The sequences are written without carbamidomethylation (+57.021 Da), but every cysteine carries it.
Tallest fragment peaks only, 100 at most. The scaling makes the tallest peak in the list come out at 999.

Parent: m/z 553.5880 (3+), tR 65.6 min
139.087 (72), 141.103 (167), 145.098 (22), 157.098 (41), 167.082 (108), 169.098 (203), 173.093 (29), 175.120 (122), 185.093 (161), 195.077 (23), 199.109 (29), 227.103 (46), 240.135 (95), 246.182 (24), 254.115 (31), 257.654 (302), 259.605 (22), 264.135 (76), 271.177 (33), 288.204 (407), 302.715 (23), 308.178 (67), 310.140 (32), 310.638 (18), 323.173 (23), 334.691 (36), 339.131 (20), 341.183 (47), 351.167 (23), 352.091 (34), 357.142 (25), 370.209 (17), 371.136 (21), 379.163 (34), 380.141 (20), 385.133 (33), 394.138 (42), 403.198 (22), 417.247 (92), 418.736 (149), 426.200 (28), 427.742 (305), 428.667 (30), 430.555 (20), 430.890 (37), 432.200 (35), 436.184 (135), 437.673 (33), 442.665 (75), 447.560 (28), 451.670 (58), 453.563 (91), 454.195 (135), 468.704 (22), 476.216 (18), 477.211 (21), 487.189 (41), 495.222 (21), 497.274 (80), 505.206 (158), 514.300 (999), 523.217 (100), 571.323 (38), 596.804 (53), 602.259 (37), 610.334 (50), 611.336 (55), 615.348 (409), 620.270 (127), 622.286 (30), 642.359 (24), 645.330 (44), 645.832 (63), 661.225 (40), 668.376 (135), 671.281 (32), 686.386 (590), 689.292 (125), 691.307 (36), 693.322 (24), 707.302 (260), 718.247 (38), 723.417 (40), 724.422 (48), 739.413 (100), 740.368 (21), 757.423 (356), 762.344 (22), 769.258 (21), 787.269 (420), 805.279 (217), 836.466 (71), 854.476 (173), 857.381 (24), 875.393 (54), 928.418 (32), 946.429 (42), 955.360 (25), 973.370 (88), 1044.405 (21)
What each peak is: 175.120 = y1; 288.204 = y2; 417.247 = y3; 514.300 = y4; 257.654 = y4^2+; 615.348 = y5; 308.178 = y5^2+; 686.386 = y6; 757.423 = y7; 854.476 = y8; 427.742 = y8^2+; 185.093 = b2; 352.091 = b3; 661.225 = b6; 718.247 = b7; 805.279 = b8; 973.370 = b10; 1044.405 = b11; 271.177 = y2-NH3; 497.274 = y4-NH3; 668.376 = y6-H2O; 334.691 = y6-H2O^2+; 739.413 = y7-H2O; 370.209 = y7-H2O^2+; 836.466 = y8-H2O; 418.736 = y8-H2O^2+; 596.804 = y12-H2O^2+; 645.330 = y13-H2O^2+; 167.082 = b2-H2O; 254.115 = b3-H3PO4; 351.167 = b4-H3PO4; 620.270 = b7-H3PO4; 707.302 = b8-H3PO4; 787.269 = b8-H2O; 875.393 = b10-H3PO4; 955.360 = b10-H2O; 946.429 = b11-H3PO4; 157.098 = a2; 141.103 = internal PA-CO; 145.098 = internal AT-CO; 169.098 = internal PA; 173.093 = internal AT; 199.109 = internal TP; 227.103 = internal PE; 240.135 = internal PAA; 310.140 = internal PPD; 341.183 = internal PAAT; 357.142 = internal PDGS; 454.195 = internal PPDGS; 645.832 = y13-H2O^2+ 13C
Proposed sequence: SPS[Phospho]PPDGSPAATPEIR
Estimated confidence: tentative
Not ruled out: S[Phospho]PSPPDGSPAATPEIR - speculative
The doubt is over which residue is modified.
Protein: Myc box-dependent-interacting protein 1 (BIN1, O00499)
Protein positions: 296-311
Organism: Homo sapiens
Neutral mass: 1657.742 Da

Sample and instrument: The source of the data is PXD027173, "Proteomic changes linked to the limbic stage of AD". Taxon: Homo sapiens. The sample: material: brain tissue, perirhinal cortex; clinical group: Alzheimer's disease (Braak stage III-IV); extract: Fe(III)-IMAC phosphopeptide enrichment. The peptides result from digestion with trypsin. Fragmentation was carried out by HCD, with Q Exactive HF as the instrument.